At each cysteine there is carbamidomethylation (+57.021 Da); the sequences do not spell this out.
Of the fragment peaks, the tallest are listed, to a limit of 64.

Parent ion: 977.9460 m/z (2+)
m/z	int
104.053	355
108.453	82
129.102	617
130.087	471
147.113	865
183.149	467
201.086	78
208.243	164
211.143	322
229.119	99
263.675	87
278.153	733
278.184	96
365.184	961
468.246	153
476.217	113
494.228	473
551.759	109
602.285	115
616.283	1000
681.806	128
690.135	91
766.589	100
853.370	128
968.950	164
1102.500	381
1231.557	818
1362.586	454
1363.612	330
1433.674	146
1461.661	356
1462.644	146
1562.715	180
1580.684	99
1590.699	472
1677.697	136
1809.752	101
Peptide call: [Delta:H(2)C(2)]-LAEQAERYDEMVESMK (confidence 0.80); none of these (confidence 0.20)
Measured neutral mass: 1953.877 Da
Ions assigned: y1 = 147.113; y2 = 278.153; y3 = 365.184; y4 = 494.228; y7 = 853.370; b2 = 211.143; b4 = 468.246; b9 = 1102.500; b9²⁺ = 551.759; b10 = 1231.557; b10²⁺ = 616.283; b11 = 1362.586; b11²⁺ = 681.806; b12 = 1461.661; b13 = 1590.699; y1-H2O = 129.102; y1-NH3 = 130.087; y4-H2O = 476.217; a2 = 183.149; a12 = 1433.674; a13 = 1562.715; p-H2O²⁺ = 968.950; AE internal = 201.086; VE internal = 229.119; immonium M = 104.053

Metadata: Organism: Homo sapiens. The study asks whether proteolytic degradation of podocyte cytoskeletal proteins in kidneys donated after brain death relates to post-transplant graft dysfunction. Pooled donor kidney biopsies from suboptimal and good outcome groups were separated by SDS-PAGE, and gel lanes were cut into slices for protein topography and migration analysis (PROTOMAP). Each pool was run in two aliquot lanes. The digest was prepared with trypsin. Instrument: Q Exactive HF.